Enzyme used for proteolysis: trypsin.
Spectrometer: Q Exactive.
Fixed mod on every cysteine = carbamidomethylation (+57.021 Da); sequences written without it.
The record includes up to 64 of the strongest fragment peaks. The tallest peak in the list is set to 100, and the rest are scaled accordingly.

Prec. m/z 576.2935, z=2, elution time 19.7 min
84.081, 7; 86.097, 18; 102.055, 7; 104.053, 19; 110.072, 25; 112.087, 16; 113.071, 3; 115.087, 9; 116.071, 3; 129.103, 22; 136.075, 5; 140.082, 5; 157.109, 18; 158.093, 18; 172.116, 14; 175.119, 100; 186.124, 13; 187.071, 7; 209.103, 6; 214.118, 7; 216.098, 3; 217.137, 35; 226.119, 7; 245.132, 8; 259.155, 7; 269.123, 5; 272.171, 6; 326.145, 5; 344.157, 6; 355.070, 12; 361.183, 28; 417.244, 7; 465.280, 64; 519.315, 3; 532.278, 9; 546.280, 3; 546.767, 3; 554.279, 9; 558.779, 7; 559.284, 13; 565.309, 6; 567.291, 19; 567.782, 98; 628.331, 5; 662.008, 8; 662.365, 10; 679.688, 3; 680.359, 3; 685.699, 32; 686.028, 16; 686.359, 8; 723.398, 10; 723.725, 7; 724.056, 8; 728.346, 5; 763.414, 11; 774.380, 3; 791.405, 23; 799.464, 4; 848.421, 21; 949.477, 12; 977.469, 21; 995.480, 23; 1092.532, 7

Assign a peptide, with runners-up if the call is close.
RFGTLSEGER - 99%

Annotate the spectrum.
ion	m/z
imm. L/I	86.097
imm. E	102.055
imm. R-17	112.087
y1-18	157.109
y1-17	158.093
y1	175.119
int(EG)	187.071
y3-17	344.157
y3	361.183
parent-18^2	567.291
parent-17^2	567.782
b6	662.365
a7	763.414
b7-17	774.380
b7	791.405
b8	848.421
a9	949.477
b9	977.469
y9	995.480